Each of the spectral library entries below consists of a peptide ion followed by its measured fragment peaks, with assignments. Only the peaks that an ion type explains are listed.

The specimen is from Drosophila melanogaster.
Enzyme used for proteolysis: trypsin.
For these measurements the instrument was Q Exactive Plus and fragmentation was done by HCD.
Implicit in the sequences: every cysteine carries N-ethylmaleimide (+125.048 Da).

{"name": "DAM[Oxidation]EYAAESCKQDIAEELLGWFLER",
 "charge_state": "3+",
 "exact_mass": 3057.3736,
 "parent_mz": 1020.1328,
 "mz": [259.093,277.085,304.162,330.129,334.107,348.123,417.246,440.148,443.214,463.150,564.314,598.218,626.213,633.252,697.250,750.393,768.287,792.303,807.415,848.845,879.318,884.364,897.329,920.499,948.885,984.354,1004.404,1013.405,1033.583,1069.950,1081.530,1146.052,1162.626,1181.572,1217.090,1291.669,1298.621,1362.707,1363.147,1468.571,1475.794,1583.599,1590.819,1696.682,1767.722],
 "int": [37,64,99,79,71,19,72,33,33,94,197,32,81,25,97,264,74,99,999,49,19,50,74,379,59,19,25,81,151,30,34,25,114,56,74,117,37,174,22,23,20,76,23,93,32],
 "ann": ["internal-EE","internal-M[Oxidation]E","y(2)","internal-AEE","b(3)","internal-AM[Oxidation]E","y(3)","internal-M[Oxidation]EY","internal-IAEE","b(4)","y(4)","a(5)","b(5)","b(6)-CH4SO","b(6)","y(5)","b(7)","b(13)^2","y(6)","b(14)^2","b(8)-H2O","b(15)^2","b(8)","y(7)","b(16)^2","b(9)","b(17)-H2O^2","b(17)^2","y(8)","b(18)^2","y(17)^2","y(18)^2","y(9)","y(19)^2","y(20)^2","y(10)","y(21)^2","y(11)","y(22)^2","b(12)","y(12)","b(13)","y(13)","b(14)","b(15)"]}
How sure: 0.99

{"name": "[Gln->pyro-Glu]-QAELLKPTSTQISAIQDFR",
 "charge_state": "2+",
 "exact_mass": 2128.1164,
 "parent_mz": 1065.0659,
 "mz": [175.119,242.186,243.134,312.119,322.187,355.269,397.208,407.193,425.203,437.213,510.293,515.247,538.287,565.272,628.331,648.367,678.358,732.379,749.394,763.435,787.424,796.425,836.427,852.965,909.512,949.509,1056.055,1077.571,1178.617,1265.643,1293.710,1366.696,1445.731,1463.749,1591.842,1704.921,1807.945],
 "int": [27,120,32,114,244,10,170,15,610,14,22,11,163,37,13,15,18,28,14,17,12,148,61,39,20,29,47,22,28,39,12,33,22,999,110,22,87],
 "ann": ["y(1)","internal-LK","internal-EL","b(3)","y(2)","internal-LLK","a(4)","b(4)-H2O","b(4)","y(3)","a(5)","internal-PTSTQ","b(5)","y(4)","internal-PTSTQI","b(6)-H2O","y(5)","y(13)^2","y(6)","b(7)","y(14)-H2O^2","y(14)^2","y(7)","y(15)^2","y(16)^2","y(8)","parent-H2O^2","y(9)","y(10)","y(11)","b(12)","y(12)","y(13)-H2O","y(13)","y(14)","y(15)","b(17)"]}
How sure: 0.99

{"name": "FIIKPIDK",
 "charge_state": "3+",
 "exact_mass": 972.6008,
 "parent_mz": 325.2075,
 "mz": [70.066,84.081,86.097,101.108,120.081,129.102,130.086,147.113,183.149,199.181,211.144,227.175,233.165,236.642,242.186,261.160,262.140,292.176,300.690,357.231,375.223,413.774,454.267,472.277,582.362,600.372,713.458],
 "int": [57,148,999,13,878,660,125,261,30,172,23,30,238,21,50,42,125,15,28,43,17,48,30,298,17,106,32],
 "ann": ["imm P","imm K-NH3","imm L/I","imm K","imm F","y(1)-H2O","y(1)-NH3","y(1)","internal-PI-CO","internal-II-CO","internal-PI","internal-II","a(2)","y(4)^2","internal-IK","b(2)","y(2)","y(5)-NH3^2","y(5)^2","y(6)^2","y(3)","y(7)^2","y(4)-H2O","y(4)","b(5)-NH3","y(5)","y(6)"]}
How sure: 0.99